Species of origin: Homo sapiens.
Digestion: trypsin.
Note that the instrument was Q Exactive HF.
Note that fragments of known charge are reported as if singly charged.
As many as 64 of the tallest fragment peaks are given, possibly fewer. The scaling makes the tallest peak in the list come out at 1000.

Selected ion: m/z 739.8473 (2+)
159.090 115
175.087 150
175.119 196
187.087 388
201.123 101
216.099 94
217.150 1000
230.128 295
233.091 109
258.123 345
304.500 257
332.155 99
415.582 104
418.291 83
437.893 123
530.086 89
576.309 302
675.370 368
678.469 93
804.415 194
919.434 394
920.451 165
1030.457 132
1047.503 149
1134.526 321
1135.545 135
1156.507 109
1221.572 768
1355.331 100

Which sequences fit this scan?
AWSSQDEVSTNVR
Estimated confidence: 0.99

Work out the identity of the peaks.
159.090	immonium W
175.119	y1
216.099	internal-SQ
230.128	a2
258.123	b2
576.309	y5
675.370	y6
804.415	y7
919.434	y8
1047.503	y9
1134.526	y10
1221.572	y11

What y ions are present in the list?
y1, y5, y6, y7, y8, y9, y10 and y11.